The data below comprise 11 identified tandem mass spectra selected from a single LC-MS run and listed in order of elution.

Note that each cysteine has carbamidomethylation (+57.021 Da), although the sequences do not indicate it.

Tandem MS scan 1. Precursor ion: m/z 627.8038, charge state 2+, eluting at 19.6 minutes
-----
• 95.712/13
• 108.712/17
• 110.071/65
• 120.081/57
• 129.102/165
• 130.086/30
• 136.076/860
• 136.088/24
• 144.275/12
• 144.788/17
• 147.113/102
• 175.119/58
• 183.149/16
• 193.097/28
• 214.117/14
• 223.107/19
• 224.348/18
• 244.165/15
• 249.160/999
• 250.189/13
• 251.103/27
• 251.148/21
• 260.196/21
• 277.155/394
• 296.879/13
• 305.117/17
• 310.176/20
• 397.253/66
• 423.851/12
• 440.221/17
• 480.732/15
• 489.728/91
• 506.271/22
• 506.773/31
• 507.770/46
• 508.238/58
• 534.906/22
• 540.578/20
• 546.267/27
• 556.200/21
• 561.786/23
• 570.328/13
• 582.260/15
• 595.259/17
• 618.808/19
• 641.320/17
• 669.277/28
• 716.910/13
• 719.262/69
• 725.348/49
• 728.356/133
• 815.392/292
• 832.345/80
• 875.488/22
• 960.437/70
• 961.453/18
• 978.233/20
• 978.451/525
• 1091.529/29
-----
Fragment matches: y1 +K 147.11; y2 +I 260.20; y3 +H 397.25; y5 +ED 641.32; y6 +S 728.36; y7 +S 815.39; y8 +Y 978.45; y8++ 489.73; y9 +L 1091.53; y9++ 546.27; b2 +YL 277.16; b3 +Y 440.22; y1-H2O 129.10; y1-NH3 130.09; y8-H2O 960.44; y8-H2O++ 480.73; a2 249.16; p-H2O++ 618.81; internal-YS-CO 223.11; internal-YS 251.10; internal-HI 251.15; immonium H 110.07; immonium Y 136.08
Candidate: YLYSSEDHIK
Estimated confidence: very strong, 99%
Bond coverage: 8 of 9
Order not shown by the fragments: E6-D7

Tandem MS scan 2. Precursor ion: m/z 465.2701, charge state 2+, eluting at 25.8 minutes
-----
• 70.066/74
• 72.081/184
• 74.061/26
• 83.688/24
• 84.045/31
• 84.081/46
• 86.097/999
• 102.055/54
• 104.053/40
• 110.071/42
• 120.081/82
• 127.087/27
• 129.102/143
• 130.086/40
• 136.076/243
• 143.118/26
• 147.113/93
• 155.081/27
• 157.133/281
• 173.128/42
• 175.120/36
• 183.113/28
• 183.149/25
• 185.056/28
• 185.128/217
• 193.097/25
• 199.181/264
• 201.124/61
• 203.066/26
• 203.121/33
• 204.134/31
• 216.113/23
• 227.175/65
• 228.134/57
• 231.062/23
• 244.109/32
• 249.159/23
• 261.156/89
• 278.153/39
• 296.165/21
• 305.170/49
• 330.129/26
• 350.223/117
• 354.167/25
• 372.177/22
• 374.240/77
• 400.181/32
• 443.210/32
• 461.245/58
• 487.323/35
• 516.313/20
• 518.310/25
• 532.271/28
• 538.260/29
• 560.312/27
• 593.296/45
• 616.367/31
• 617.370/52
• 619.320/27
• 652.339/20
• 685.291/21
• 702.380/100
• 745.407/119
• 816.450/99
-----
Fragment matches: y1 +K 147.11; y2 +N 261.16; y3 +L 374.24; y4 +I 487.32; y5 +E 616.37; y6 +E 745.41; y7 +A 816.45; b2 +LA 185.13; b4 +EE 443.21; y1-H2O 129.10; y1-NH3 130.09; a2 157.13; internal-IL-CO 199.18; internal-IL 227.18; internal-LN 228.13; internal-AEE 330.13; internal-EEI-H2O 354.17; internal-EEI 372.18; immonium E-H2O 84.05; immonium K-NH3 84.08; immonium L/I 86.10; immonium E 102.06
Candidate: LAEEILNK
Estimated confidence: very strong, 99%
Bond coverage: 7 of 7
Order not shown by the fragments: none

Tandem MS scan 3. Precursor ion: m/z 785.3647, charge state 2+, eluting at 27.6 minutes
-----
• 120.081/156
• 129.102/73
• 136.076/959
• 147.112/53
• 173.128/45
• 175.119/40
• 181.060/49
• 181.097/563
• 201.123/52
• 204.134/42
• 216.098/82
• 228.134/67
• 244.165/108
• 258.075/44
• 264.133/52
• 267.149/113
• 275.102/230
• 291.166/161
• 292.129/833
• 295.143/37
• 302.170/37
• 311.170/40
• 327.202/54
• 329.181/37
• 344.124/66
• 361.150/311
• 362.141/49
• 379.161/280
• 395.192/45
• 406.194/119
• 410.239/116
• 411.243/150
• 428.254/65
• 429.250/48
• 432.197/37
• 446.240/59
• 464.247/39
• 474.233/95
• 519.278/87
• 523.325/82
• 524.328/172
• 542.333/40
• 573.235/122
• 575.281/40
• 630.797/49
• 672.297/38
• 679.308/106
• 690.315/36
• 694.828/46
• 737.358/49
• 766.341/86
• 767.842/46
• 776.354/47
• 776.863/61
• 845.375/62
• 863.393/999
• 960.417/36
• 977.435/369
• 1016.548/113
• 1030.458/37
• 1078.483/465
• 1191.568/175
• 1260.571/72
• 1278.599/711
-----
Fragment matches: y1 +K 147.11; y2 +G 204.13; y3 +S 291.17; y4 +D 406.19; y5 +L 519.28; y6 +C 679.31; y7 +S 766.34; y8 +P 863.39; y8++ 432.20; y9 +N 977.44; y10 +T 1078.48; y11 +L 1191.57; y12 +S 1278.60; b2 +YQ 292.13; b3 +S 379.16; y1-H2O 129.10; y8-H2O 845.38; y9-NH3 960.42; y12-H2O++ 630.80; y13-H2O++ 694.83; b2-NH3 275.10; b3-H2O 361.15; b4-H2O 474.23; b5-H2O 575.28; b6-NH3 690.32; a2 264.13; p-H2O++ 776.35; internal-SL-CO 173.13; internal-SL 201.12; internal-QS 216.10; internal-SLT 302.17; internal-QSL-H2O 311.17; internal-QSL 329.18; internal-PSCLD 573.24; immonium Y 136.08
Candidate: YQSLTNPSCLDSGK
Estimated confidence: very strong, 99%
Bond coverage: 12 of 13
Order not shown by the fragments: Y1-Q2

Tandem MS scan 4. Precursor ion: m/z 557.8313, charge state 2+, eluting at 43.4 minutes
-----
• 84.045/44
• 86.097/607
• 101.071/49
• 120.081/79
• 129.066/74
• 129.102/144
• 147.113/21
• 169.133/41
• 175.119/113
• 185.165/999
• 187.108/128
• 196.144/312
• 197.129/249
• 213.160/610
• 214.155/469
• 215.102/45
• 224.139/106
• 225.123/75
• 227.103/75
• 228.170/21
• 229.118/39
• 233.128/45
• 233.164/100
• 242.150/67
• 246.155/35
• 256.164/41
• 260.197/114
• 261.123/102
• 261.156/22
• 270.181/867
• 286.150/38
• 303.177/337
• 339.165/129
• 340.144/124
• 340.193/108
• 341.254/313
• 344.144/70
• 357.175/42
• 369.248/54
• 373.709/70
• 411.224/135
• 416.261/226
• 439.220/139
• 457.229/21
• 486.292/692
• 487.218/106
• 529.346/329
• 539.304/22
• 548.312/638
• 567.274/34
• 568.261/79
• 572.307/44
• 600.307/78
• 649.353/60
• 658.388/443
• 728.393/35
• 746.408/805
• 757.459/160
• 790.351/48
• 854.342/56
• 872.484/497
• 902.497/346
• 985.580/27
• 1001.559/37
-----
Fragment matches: y1 +K 147.11; y2 +I 260.20; y4 +PE 486.29; y5 +Y 649.35; y6 +P 746.41; y6++ 373.71; y8 +GV 902.50; y9 +V 1001.56; b2 +IV 213.16; b3 +G 270.18; b4 +V 369.25; y1-H2O 129.10; y6-H2O 728.39; a2 185.17; a4 341.25; internal-VP-CO 169.13; internal-VP 197.13; internal-PE 227.10; internal-PY-CO 233.13; internal-VGV 256.16; internal-PY 261.12; internal-PYPE 487.22; internal-PYPEI 600.31; immonium E-H2O 84.05; immonium L/I 86.10
Candidate: IVGVPYPEIK
Estimated confidence: very strong, 99%
Bond coverage: 8 of 9
Order not shown by the fragments: P7-E8
Likely co-fragmented peptide: QIDVELIGAR [z=2] - y1 175.12; b2 242.15; y2 246.16; y3 303.18; b3 357.18; y4 416.26; y5 529.35; y6 658.39; y7 757.46; y8 872.48

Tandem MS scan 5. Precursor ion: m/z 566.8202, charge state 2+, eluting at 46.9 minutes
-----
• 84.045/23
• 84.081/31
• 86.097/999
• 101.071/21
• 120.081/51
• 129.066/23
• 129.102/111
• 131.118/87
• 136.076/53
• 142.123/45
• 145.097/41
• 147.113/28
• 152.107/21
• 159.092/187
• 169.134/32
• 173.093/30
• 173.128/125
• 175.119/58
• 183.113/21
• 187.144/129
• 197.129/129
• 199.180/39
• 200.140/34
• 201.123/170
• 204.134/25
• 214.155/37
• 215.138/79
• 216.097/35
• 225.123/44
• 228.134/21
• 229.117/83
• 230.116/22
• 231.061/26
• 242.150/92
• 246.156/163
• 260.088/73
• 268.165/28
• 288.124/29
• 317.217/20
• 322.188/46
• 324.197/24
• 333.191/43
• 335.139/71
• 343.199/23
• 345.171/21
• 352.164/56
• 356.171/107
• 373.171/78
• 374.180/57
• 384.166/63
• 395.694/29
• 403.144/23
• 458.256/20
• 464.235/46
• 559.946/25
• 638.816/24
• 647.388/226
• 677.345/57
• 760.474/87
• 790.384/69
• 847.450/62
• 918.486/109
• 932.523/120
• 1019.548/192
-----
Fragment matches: y1 +R 175.12; y5 647.39; y5++ 324.20; y6 +L 760.47; y8 +GD 932.52; y9 +S 1019.55; b2 +IS 201.12; b4 +GD 373.17; y8-NH3++ 458.26; b2-H2O 183.11; a2 173.13; internal-DL 229.12; internal-SGD 260.09; immonium L/I 86.10; immonium Y 136.08
Candidate: ISGDLPYVLR
Estimated confidence: very strong, 98%
Bond coverage: 5 of 9
Order not shown by the fragments: G3-D4, P6-L9

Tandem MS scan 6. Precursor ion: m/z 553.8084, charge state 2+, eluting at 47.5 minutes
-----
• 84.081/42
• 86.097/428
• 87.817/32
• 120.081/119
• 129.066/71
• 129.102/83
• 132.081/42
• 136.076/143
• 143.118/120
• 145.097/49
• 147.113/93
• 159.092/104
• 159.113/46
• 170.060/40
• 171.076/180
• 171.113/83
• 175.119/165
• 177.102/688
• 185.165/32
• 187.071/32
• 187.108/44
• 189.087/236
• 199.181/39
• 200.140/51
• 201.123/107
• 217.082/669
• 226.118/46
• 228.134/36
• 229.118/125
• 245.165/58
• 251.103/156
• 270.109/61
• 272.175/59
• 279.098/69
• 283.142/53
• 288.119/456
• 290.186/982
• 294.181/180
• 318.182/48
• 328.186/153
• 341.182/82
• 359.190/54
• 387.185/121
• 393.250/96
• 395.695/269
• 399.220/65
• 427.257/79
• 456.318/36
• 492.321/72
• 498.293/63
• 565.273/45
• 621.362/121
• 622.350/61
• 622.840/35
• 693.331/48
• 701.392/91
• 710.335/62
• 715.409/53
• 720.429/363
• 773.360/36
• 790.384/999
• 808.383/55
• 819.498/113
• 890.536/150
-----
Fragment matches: y1 +K 147.11; y2 +F 294.18; y3 +V 393.25; y4 +V 492.32; y5 +E 621.36; y6 +V 720.43; y7 +V 819.50; y8 +A 890.54; b2 +TD 217.08; b3 +A 288.12; b4 +V 387.19; y1-H2O 129.10; b3-H2O 270.11; a2 189.09; a4 359.19; internal-VVE 328.19; internal-VVEV 427.26; immonium K-NH3 84.08; immonium F 120.08
Candidate: TDAVVEVVFK
Estimated confidence: very strong, 99%
Bond coverage: 8 of 9
Order not shown by the fragments: T1-D2

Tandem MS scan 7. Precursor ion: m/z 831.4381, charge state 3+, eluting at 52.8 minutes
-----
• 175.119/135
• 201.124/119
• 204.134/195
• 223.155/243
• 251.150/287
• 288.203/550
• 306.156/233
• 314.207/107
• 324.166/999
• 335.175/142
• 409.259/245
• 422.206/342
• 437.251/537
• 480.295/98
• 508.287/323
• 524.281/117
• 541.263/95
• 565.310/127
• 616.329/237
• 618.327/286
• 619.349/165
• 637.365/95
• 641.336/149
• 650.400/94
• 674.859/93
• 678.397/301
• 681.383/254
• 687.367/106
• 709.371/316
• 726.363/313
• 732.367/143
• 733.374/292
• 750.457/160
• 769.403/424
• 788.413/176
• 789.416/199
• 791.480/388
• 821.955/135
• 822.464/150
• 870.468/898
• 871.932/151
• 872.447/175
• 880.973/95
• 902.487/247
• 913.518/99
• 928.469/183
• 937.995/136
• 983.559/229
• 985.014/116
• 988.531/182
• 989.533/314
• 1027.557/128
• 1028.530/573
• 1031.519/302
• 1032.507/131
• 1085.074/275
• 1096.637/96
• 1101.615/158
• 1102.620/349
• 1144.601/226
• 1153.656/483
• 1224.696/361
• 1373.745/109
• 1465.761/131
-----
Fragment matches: y2 +GK 204.13; y3 +M 335.18; y4 +S 422.21; y6 +PV 618.33; y7 +N 732.37; y9 +AV 902.49; y10 +E 1031.52; y11 +L 1144.60; y12++ +H 641.34; y14 +PS 1465.76; y14++ 733.37; y16++ +YN 871.93; y17++ +L 928.47; y18++ +L 985.01; y19++ +S 1028.53; y20++ +I 1085.07; y21+++ +H 769.40; b3 +SVH 324.17; b4 +I 437.25; b5 +S 524.28; b6 +L 637.37; b7 +L 750.46; b8 +Y 913.52; b9 +N 1027.56; b12++ +PSH 674.86; b16++ 880.97; b17++ +N 938.00; b3-H2O 306.16; b6-H2O 619.35; b16-NH3++ 872.45; a4 409.26; internal-IS 201.12; internal-HI-CO 223.16; internal-HI 251.15; internal-ISL 314.21
Candidate: SVHISLLYNPSHLEAVNPVSMGK
Estimated confidence: very strong, 99%
Bond coverage: 17 of 22
Order not shown by the fragments: S1-V2, P10-S11, A15-V16, P18-V19, G22-K23

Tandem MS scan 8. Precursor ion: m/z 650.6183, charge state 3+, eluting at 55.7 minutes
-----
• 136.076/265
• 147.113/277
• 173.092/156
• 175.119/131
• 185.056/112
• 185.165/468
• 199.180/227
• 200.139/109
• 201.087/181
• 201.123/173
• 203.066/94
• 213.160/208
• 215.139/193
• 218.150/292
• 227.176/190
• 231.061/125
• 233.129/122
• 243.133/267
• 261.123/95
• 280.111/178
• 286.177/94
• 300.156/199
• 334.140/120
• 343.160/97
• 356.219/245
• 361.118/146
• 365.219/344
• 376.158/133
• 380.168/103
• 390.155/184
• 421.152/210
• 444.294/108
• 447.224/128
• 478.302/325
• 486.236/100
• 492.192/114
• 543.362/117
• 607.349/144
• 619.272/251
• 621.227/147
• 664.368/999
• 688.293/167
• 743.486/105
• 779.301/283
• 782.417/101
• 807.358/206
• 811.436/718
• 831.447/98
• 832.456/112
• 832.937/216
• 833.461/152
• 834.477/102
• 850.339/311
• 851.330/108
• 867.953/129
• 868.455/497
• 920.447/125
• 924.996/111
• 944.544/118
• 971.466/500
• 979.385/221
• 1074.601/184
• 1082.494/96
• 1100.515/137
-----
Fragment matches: y1 +K 147.11; y2 +A 218.15; y3 +F 365.22; y4 +L 478.30; y5 +E 607.35; y6 +G 664.37; y7 +F 811.44; y8 +C 971.47; y8++ 486.24; y9 +E 1100.52; b2 +DD 231.06; b5 +KPY 619.27; b6 +C 779.30; b6++ 390.16; b7 +A 850.34; b8 +E 979.39; y2-H2O 200.14; y2-NH3 201.12; y9-H2O 1082.49; a2 203.07; internal-AE-CO 173.09; internal-AE 201.09; internal-EL-CO 215.14; internal-PY-CO 233.13; internal-EL 243.13; internal-PY 261.12; internal-GEL 300.16; internal-FGE 334.14; internal-CAE 361.12; internal-PYC 421.15; internal-FGEL 447.22; internal-PYCA 492.19; immonium Y 136.08
Candidate: DDKPYCAECFGELFAK
Estimated confidence: very strong, 99%
Bond coverage: 12 of 15
Order not shown by the fragments: K3-Y5

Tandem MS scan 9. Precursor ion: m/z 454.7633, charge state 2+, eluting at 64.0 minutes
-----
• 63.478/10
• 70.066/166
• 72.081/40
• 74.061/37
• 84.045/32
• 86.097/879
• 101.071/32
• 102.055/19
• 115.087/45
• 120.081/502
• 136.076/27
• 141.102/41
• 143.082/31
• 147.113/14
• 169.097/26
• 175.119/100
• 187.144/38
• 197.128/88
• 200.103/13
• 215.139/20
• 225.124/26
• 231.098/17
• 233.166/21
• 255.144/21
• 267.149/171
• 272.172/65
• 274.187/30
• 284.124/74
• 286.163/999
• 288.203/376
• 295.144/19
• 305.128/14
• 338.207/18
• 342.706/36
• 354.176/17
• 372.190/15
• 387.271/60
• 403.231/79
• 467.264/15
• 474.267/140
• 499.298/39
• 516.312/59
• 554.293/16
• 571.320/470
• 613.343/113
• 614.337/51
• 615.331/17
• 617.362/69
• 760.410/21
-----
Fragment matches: y1 +R 175.12; y2 +L 288.20; y3 +D 403.23; y4 +A 474.27; y5 +P 571.32; y5++ 286.16; y6++ +L 342.71; b2 +[Gln->pyro-Glu]-QI 225.12; b3 +L 338.21; y5-NH3 554.29; a1 84.05; a2 197.13; internal-PA-CO 141.10; internal-PA 169.10; internal-PAD 284.12; immonium P 70.07; immonium L/I 86.10; immonium Q 101.07
Candidate: [Gln->pyro-Glu]-QILPADLR
Estimated confidence: very strong, 99%
Bond coverage: 6 of 7
Order not shown by the fragments: Q1-I2

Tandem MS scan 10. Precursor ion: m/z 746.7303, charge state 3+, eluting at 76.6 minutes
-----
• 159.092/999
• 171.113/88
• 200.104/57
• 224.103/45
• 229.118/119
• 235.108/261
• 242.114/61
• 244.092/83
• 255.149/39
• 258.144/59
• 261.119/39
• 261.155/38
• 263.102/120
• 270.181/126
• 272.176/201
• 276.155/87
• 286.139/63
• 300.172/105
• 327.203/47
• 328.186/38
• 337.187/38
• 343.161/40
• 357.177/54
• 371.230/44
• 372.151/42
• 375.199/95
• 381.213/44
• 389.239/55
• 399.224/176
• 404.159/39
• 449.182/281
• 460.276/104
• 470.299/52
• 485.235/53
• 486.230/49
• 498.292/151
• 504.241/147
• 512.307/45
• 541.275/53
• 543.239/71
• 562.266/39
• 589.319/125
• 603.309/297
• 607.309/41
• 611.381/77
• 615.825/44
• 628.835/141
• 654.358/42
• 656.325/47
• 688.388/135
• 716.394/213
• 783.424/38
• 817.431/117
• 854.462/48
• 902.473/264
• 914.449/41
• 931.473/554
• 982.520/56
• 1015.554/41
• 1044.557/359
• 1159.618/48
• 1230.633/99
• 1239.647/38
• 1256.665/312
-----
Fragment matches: y2 +NK 261.16; y3 +N 375.20; y4 +E 504.24; y5 +V 603.31; y6 +I 716.39; y7 +W 902.47; y8 +I 1015.55; y10 +GS 1159.62; y11 +P 1256.67; y11++ 628.84; b2 +GL 171.11; b3 +V 270.18; b4 +E 399.22; b5 +V 498.29; b6 +L 611.38; b8 +GD 783.42; b9 +A 854.46; b10 +Q 982.52; y4-H2O 486.23; y11-NH3 1239.65; b4-H2O 381.21; a4 371.23; a5 470.30; internal-AQ 200.10; internal-PGS-H2O 224.10; internal-VE 229.12; internal-PGS 242.11; internal-EN 244.09; internal-GSI 258.14; internal-IW-CO 272.18; internal-LGD 286.14; internal-IW 300.17; internal-VEV 328.19; internal-VEN 343.16; internal-LGDA 357.18; internal-GDAQ 372.15; internal-PGSIW 541.28; internal-PGSIWI 654.36; immonium W 159.09
Candidate: GLVEVLGDAQPGSIWIVENNK
Estimated confidence: very strong, 99%
Bond coverage: 16 of 20
Order not shown by the fragments: G1-L2, G7-D8, G12-S13, N20-K21
Likely co-fragmented peptide: DFWLNEVEAIEK [z=2] - b2 263.10; y2 276.16; y3 389.24; b3 449.18; y4 460.28; b4 562.27; y5 589.32; y6 688.39; y7 817.43; y8 931.47; y9 1044.56; y10 1230.63

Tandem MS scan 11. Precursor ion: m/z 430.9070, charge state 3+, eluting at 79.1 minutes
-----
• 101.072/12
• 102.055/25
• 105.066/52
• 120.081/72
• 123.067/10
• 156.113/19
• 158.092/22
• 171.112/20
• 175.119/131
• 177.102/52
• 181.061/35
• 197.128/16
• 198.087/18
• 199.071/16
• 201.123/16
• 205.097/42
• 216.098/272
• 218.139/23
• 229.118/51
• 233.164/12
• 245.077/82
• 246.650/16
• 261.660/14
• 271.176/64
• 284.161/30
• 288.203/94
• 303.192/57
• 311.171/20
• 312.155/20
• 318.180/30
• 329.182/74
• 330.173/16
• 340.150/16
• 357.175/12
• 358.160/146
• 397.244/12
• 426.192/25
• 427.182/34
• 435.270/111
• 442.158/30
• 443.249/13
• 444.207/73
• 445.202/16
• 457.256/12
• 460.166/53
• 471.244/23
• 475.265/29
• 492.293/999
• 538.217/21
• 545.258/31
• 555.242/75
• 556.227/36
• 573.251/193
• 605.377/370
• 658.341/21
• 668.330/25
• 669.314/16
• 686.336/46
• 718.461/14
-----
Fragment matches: y1 +R 175.12; y2 +L 288.20; y3 +F 435.27; y3++ 218.14; y4 +G 492.29; y4++ 246.65; y5 +L 605.38; y5++ 303.19; y6 +I 718.46; b2 +SQ 216.10; b3 +I 329.18; b4 +D 444.21; b5 +E 573.25; b6 +I 686.34; y1-NH3 158.09; y2-NH3 271.18; y4-NH3 475.27; b2-H2O 198.09; b2-NH3 199.07; b3-H2O 311.17; b3-NH3 312.16; b4-NH3 427.18; b5-H2O 555.24; b5-NH3 556.23; b6-H2O 668.33; b6-NH3 669.31; a5 545.26; a6 658.34; internal-LG 171.11; internal-GF-CO 177.10; internal-ID-CO 201.12; internal-GF 205.10; internal-ID 229.12; internal-DE 245.08; internal-LGF 318.18; internal-IDE-H2O 340.15; internal-QID 357.18; internal-IDE 358.16; internal-IDEI 471.24; immonium Q 101.07; immonium E 102.06; immonium F 120.08
Candidate: SQIDEILGFLR
Estimated confidence: very strong, 98%
Bond coverage: 9 of 10
Order not shown by the fragments: S1-Q2

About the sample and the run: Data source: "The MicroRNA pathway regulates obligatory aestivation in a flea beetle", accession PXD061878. Source species: Psylliodes chrysocephalus. Proteolysis was carried out with trypsin. Setup: Q Exactive, HCD.